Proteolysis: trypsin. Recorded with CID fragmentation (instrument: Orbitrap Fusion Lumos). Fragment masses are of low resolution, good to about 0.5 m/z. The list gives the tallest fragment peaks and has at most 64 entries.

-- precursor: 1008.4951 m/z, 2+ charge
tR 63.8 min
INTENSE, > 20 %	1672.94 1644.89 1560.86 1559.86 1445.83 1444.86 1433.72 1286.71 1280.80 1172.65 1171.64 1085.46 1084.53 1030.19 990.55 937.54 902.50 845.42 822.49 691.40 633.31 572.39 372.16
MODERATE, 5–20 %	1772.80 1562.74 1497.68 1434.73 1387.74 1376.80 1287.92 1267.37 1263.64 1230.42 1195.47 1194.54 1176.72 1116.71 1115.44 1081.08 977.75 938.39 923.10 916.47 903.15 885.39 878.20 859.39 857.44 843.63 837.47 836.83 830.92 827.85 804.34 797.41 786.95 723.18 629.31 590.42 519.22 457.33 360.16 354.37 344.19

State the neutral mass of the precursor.
That works out to 2014.976 Da: (m/z − 1.00728) × 2.

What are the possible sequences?
LVMIDGTDSFDMTAFKPK (0.99)

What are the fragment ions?
372.16: y3 +KPK
519.22: y4 +F
590.42: y5 +A
691.40: y6 +T
822.49: y7 +M
937.54: y8 +D
1084.53: y9 +F
1171.64: y10 +S
1286.71: y11 +D
1387.74: y12 +T
1444.86: y13 +G
723.18: y13^2
1559.86: y14 +D
1672.94: y15 +I
902.50: y16^2 +M
344.19: b3 +LVM
457.33: b4 +I
572.39: b5 +D
629.31: b6 +G
845.42: b8 +TD
1194.54: b11 +SFD
1497.68: b14 +MTA
1644.89: b15 +F
1772.80: b16 +K
354.37: y3-H2O
1176.72: b11-H2O
938.39: y8 isotope
1172.65: y10 isotope
1445.83: y13 isotope
1560.86: y14 isotope